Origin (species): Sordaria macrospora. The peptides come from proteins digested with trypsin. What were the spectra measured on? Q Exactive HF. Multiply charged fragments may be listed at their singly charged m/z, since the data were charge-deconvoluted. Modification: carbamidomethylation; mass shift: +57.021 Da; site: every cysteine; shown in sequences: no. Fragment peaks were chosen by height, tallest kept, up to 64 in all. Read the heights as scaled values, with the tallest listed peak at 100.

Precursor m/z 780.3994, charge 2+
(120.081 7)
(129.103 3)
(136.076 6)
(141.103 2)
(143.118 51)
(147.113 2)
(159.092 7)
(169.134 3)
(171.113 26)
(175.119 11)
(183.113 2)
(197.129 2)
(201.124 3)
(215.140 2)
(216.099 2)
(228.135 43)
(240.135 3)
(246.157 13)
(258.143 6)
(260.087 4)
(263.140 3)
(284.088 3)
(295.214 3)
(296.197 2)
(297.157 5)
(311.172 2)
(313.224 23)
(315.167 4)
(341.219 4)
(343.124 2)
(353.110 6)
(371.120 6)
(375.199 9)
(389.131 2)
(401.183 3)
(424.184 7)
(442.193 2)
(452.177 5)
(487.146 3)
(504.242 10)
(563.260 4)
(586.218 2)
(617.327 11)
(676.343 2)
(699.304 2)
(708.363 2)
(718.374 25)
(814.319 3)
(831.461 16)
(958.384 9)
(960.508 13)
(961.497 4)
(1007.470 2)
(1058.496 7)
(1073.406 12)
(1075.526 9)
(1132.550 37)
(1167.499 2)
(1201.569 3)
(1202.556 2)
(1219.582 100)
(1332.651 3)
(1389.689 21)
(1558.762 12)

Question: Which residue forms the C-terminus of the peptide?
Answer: R = arginine.

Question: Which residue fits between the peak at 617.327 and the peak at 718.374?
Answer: The two peaks differ by 101.047; this matches threonine (T), residue mass 101.048.

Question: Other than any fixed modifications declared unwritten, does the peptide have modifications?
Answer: No, there is none to report.

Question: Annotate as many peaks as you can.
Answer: 143.118 is a2, 171.113 is b2, 175.119 is y1, 183.113 is internal IS-H2O, 197.129 is internal LT-H2O, 201.124 is internal IS, 215.140 is internal LT, 228.135 is b3, 240.135 is internal GIS-H2O, 246.157 is y2, 258.143 is internal GIS, 260.087 is internal SGD, 313.224 is a4, 315.167 is internal GISG, 341.219 is b4, 375.199 is y3, 389.131 is internal SGDE, 504.242 is y4, 617.327 is y5, 718.374 is y6, 831.461 is y7, 960.508 is y8, 1058.496 is y9-NH3, 1075.526 is y9, 1132.550 is y10, 1201.569 is y11-H2O, 1202.556 is y11-NH3, 1219.582 is y11, 1389.689 is y13

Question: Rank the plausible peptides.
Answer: AVGISGDELTLEEAR - almost certain, 99%